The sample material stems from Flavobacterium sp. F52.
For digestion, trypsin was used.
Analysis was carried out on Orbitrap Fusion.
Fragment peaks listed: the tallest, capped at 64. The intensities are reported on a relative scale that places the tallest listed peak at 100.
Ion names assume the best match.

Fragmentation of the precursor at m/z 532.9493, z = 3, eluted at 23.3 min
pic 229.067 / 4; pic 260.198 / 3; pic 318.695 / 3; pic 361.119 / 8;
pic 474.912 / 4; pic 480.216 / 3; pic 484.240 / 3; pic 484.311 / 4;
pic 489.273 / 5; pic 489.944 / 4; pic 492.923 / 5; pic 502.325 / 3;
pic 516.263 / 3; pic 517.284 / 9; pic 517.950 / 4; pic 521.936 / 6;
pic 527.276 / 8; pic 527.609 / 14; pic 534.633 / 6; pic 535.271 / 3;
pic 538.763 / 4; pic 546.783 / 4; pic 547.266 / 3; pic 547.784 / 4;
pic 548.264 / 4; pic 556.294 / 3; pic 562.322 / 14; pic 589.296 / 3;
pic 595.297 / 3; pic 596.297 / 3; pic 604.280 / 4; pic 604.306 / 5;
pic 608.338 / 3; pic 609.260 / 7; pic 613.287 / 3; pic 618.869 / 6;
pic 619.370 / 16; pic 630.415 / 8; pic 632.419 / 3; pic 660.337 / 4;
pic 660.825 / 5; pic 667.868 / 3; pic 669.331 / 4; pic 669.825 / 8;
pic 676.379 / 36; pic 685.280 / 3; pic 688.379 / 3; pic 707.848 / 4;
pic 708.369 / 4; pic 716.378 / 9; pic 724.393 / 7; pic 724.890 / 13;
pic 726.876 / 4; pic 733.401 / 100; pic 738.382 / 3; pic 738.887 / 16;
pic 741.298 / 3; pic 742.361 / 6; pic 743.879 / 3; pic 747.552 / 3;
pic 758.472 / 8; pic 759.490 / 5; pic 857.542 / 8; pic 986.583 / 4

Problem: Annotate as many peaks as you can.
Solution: 260.198 y2+ +IK | 502.325 y4+ +EI | 630.415 y5+ +K | 758.472 y6+ +Q | 857.542 y7+ +V | 986.583 y8+ +E | 562.322 y9++ +H | 618.869 y10++ +L | 676.379 y11++ +D | 733.401 y12++ +N | 489.273 y12+++ | 361.119 b3+ +MND | 548.264 b9++ | 669.331 b11++ +EI | 484.311 y4-H2O+ | 667.868 y11-NH3++ | 724.393 y12-H2O++ | 724.890 y12-NH3++ | 229.067 b2-NH3+ | 604.280 b10-NH3++ | 527.276 parent-NH3+++ | 480.216 NDLH internal | 527.609 parent-NH3+++ iso1

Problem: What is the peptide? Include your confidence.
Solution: MNDLHEVQKEIIK
Certainty: very strong